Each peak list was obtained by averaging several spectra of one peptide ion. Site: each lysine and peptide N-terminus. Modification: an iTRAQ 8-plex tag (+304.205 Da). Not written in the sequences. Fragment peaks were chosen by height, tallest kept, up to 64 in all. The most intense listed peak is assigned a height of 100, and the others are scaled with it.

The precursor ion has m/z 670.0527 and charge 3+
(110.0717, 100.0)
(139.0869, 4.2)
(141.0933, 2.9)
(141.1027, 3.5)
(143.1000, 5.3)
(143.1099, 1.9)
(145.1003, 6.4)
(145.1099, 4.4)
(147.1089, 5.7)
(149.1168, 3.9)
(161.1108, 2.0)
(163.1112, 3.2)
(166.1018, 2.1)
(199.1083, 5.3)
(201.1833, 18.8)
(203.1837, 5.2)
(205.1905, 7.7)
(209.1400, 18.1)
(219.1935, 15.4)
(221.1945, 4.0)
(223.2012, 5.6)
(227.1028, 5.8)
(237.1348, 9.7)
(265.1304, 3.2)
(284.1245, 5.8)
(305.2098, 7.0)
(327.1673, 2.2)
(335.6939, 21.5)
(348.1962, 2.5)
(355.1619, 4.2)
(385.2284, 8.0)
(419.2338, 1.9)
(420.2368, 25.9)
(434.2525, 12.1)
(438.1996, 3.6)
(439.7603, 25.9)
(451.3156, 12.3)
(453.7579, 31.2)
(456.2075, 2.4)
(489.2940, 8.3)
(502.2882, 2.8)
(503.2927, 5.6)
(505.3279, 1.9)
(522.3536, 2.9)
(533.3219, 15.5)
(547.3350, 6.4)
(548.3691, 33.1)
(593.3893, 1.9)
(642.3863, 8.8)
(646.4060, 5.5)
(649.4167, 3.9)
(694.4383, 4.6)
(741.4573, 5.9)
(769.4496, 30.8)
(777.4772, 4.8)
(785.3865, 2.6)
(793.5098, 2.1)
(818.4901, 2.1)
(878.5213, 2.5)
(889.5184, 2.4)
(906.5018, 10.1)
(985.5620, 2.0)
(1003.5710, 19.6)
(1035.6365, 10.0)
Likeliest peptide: DIHVHVPEGATPK
Posterior probability: 0.99
PTMs: only the fixed ones | Theoretical neutral mass: 2007.1363 Da | Share of listed intensity explained: 67% | Bonds covered: 10 of 12 | Protein: Lon protease (lon, P0A9M0) | Residues: 663-675 | Organism: Escherichia coli | Residues the ladder does not order: P7-E8, G9-A10
Fragment matches:
m/z 110.0717: immonium H
m/z 199.1083: internal-TP
m/z 209.1400: internal-HV-CO
m/z 227.1028: internal-PE
m/z 237.1348: internal-HV
m/z 284.1245: internal-PEG
m/z 305.2098: intact tag
m/z 327.1673: internal-GATP
m/z 335.6939: b3++
m/z 355.1619: internal-PEGA
m/z 385.2284: b4++
m/z 420.2368: b1
m/z 451.3156: y1
m/z 453.7579: b5++
m/z 456.2075: internal-PEGAT
m/z 502.2882: y7++
m/z 503.2927: b6++
m/z 505.3279: a2
m/z 533.3219: b2
m/z 548.3691: y2
m/z 642.3863: a3
m/z 649.4167: y3
m/z 741.4573: a4
m/z 769.4496: b4
m/z 777.4772: y5
m/z 878.5213: a5
m/z 906.5018: b5
m/z 985.5620: y7-H2O
m/z 1003.5710: y7

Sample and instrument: The biological material was derived from Escherichia coli. Method used for fragmentation: HCD.